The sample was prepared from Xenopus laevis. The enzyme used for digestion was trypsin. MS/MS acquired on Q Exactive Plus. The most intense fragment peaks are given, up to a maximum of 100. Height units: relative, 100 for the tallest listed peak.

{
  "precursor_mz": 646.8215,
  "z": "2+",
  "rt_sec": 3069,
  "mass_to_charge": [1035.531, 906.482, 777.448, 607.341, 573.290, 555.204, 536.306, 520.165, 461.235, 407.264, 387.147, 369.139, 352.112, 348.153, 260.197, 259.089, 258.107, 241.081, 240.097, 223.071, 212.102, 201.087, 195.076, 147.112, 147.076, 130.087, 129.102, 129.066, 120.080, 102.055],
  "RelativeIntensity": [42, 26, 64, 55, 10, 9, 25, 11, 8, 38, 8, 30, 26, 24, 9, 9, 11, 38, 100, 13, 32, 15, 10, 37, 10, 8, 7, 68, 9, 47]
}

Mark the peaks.
102.055 is a1+ | 120.080 is immonium F | 129.102 is y1-H2O+ | 130.087 is y1-NH3+ | 147.112 is y1+ | 201.087 is internal-AE | 240.097 is b2-H2O+ | 241.081 is b2-NH3+ | 258.107 is b2+ | 259.089 is internal-EE | 260.197 is y2+ | 348.153 is internal-AEF | 369.139 is b3-H2O+ | 387.147 is b3+ | 407.264 is y3+ | 461.235 is internal-LAEF | 536.306 is y4+ | 555.204 is b5-H2O+ | 573.290 is y10-H2O++ | 607.341 is y5+ | 777.448 is y7+ | 906.482 is y8+ | 1035.531 is y9+

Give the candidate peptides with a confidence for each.
EQEEGLAEFLK (confidence 0.99)

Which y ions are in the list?
y1, y2, y3, y4, y5, y7, y8 and y9.

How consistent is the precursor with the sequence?
-0.9 ppm, based on a calculated m/z of 646.8221.